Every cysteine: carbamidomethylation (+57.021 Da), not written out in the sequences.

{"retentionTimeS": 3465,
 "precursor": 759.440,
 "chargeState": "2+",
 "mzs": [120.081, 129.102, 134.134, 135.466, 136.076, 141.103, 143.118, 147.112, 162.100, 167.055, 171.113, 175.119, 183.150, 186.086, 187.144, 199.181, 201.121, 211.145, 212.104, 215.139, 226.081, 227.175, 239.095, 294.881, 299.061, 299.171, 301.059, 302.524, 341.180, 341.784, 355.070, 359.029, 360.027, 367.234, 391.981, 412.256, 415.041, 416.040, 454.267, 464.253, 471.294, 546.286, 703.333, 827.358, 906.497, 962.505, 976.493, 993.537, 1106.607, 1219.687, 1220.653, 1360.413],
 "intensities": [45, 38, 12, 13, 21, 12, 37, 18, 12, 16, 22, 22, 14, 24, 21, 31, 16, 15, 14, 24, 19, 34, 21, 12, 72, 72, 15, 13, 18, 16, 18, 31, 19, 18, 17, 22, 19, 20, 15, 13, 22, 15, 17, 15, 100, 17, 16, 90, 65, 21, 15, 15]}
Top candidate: LGQLLSPTIVSFSR
Posterior probability: 90%
Alternatives: n/a
Modifications: none
Explained intensity: 31%
Bonds covered: 6 of 13
Residues whose order the peaks leave open: L1-G2, P7-S13
Interpreted peaks: {"imm(F)": 120.081, "a2": 143.118, "b2": 171.113, "y1": 175.119, "b3": 299.171, "b4": 412.256, "y8": 906.497, "y9": 993.537}

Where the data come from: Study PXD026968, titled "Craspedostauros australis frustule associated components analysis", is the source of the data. The sample under study is from Craspedostauros australis. The sample: material: frustule (cell wall) extract. Proteins were subjected to digestion with trypsin. For these measurements the instrument was Q Exactive HF.